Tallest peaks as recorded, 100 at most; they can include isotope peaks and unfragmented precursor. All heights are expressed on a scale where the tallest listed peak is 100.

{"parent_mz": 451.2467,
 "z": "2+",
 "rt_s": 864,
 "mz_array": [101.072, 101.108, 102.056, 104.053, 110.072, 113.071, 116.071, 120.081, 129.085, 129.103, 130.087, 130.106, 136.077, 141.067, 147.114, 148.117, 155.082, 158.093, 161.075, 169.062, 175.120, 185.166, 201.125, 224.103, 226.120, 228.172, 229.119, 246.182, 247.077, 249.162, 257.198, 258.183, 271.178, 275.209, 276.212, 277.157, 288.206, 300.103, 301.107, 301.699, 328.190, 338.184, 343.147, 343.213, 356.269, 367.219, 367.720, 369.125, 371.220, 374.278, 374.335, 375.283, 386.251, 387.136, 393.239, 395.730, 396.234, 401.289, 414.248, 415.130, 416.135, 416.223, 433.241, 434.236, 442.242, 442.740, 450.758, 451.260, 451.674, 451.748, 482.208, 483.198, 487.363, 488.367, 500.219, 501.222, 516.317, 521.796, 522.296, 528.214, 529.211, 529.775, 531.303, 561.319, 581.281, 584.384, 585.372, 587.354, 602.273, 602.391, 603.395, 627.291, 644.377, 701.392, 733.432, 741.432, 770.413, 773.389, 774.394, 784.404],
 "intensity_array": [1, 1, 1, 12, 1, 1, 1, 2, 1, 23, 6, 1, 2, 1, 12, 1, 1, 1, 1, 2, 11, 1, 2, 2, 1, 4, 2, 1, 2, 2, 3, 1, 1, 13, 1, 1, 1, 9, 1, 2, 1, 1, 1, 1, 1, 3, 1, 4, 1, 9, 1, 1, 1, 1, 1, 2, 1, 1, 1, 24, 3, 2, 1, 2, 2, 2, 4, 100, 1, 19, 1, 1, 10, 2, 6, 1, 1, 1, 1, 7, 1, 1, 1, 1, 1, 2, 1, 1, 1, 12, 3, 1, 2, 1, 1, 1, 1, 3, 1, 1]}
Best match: (-17.03)-QGMDLVKK
Certainty: 99%
Competing matches: nothing close
Chemical formula: C39H68N10O12S
Error: +5.5 ppm
Explained intensity: 50%
Backbone bonds with an ion: 7 of 7
Precursor neutral mass: 900.479 Da
Stretches of unproven order: none
Annotation: b(4) = 415.130, y(1)-18 = 129.103, y(2) = 275.209, y(1) = 147.114, imm. M = 104.053, y(5) = 602.391, y(4) = 487.363, b(3) = 300.103, y(3) = 374.278, b(5) = 528.214, y(1)-17 = 130.087, a(5) = 500.219, internal VK = 228.172, b(4) M+1 = 416.135, y(5) M+1 = 603.395, y(6)^2 = 367.219, y(2)-18 = 257.198, y(7)^2 = 395.730, prec-18^2 = 442.242, y(5)-18 = 584.384, y(4) M+1 = 488.367, prec-18^2 M+1 = 442.740, b(2) = 169.062, internal DL = 229.119, y(5)^2 = 301.699, internal DL-28 = 201.125, internal MD = 247.077, y(1)-18 M+1 = 130.106, y(2)-17 = 258.183, y(6) = 733.432, y(2) M+1 = 276.212, b(3) M+1 = 301.107, a(5) M+1 = 501.222, a(2) = 141.067, a(4) = 387.136, y(1) M+1 = 148.117, y(3) M+1 = 375.283, y(3)-18 = 356.269, imm. K = 101.108, y(7)^2 M+1 = 396.234, internal DLV = 328.190, y(6)^2 M+1 = 367.720, imm. Q = 101.072
Further peaks fit a co-eluting peptide: RVSAFKEKNPGADIIR (4+), giving y(1) = 175.120, y(2) = 288.206, b(3) = 343.213, y(3) = 401.289, b(4) = 414.248, y(4) = 516.317, b(5) = 561.319, y(5) = 587.354, y(6) = 644.377, y(7) = 741.432

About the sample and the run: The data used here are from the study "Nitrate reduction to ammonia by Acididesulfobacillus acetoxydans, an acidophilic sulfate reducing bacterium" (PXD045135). The sample derives from Acididesulfobacillus acetoxydans. The sample: strain: DSM 29876; material: cells; medium: anoxic basal medium with glycerol and yeast extract; time: mid-exponential phase; treatment: nitrate as electron acceptor (20 mM nitrate). Proteins were digested with trypsin. These are HCD spectra acquired on Orbitrap Exploris 480.